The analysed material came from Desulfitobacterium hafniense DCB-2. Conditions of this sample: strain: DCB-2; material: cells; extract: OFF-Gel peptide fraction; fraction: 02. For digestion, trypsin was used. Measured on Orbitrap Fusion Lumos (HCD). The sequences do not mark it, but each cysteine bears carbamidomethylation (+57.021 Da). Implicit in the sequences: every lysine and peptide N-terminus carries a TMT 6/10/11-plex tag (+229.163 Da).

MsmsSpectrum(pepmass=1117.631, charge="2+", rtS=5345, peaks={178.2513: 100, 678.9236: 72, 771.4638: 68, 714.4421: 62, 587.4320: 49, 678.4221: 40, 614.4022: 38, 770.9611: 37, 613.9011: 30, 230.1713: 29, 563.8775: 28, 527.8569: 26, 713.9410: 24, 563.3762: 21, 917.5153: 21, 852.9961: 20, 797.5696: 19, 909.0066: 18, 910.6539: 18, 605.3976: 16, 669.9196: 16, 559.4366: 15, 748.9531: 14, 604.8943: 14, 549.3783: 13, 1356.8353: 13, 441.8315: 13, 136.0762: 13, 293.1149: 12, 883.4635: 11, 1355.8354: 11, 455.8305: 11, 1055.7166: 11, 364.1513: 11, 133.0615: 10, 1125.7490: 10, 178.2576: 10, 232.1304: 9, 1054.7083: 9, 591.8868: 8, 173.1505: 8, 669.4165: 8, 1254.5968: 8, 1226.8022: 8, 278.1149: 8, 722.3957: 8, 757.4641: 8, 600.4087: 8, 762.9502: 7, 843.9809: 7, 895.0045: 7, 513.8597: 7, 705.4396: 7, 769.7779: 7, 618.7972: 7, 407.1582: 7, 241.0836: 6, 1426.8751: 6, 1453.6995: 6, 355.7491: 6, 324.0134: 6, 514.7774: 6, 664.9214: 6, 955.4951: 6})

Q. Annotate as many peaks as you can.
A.
- 133.06: y_1
- 232.13: y_2
- 587.43: b_1
- 797.57: b_3
- 910.65: b_4
- 1054.71: b_6
- 1125.75: b_7
- 1226.80: b_8
- 613.90: b_8++
- 1355.84: b_9
- 678.42: b_9++
- 1426.88: b_10
- 713.94: b_10++
- 770.96: b_11++
- 604.89: b_8-H2O++
- 669.42: b_9-H2O++
- 843.98: b_12-NH3++
- 559.44: a_1
- 364.15: internal YEA
- 407.16: internal NYE
- 136.08: imm(Y)
- 230.17: cleaved tag
- 605.40: b_8-H2O++ isotope
- 614.40: b_8++ isotope
- 771.46: b_11++ isotope
- 1055.72: b_6 isotope
- 1356.84: b_9 isotope

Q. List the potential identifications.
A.
1. KPLIGSATEANYEAVVN (confidence 0.99)

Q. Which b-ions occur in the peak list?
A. b1, b3, b4, b6, b7, b8, b9, b10 and b11.

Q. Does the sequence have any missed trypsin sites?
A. Missed cleavages: none.